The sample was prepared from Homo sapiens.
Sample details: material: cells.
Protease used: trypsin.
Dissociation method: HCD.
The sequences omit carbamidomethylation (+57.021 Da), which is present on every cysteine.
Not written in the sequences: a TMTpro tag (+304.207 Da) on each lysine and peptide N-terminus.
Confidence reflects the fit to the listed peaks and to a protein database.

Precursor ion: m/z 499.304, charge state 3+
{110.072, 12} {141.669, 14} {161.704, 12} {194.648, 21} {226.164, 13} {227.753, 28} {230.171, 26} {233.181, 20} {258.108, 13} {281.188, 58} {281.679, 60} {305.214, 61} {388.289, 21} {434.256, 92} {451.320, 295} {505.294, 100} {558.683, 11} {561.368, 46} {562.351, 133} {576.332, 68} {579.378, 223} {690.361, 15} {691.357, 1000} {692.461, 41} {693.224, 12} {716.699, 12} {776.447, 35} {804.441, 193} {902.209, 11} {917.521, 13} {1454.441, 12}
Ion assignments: y1 (451.320), y1^2 (226.164), y2 (579.378), y3 (692.461), b1 (434.256), b2 (505.294), b3 (576.332), b4 (691.357), b5 (804.441), b6 (917.521), y2-18 (561.368), y2-17 (562.351), y2-17^2 (281.679), a5 (776.447), internal AAD (258.108), whole tag (305.214)
What it could be:
1. EAADIIQK [99%]
Modifications: only the fixed ones
Calculated monoisotopic mass: 1494.8903 Da
Intensity explained: 89%
Bonds covered: 7 of 7
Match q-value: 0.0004
Protein: Exocyst complex component 5 (EXOC5, O00471)
Protein positions: 158-165
Organism: Homo sapiens
Order not shown by the fragments: none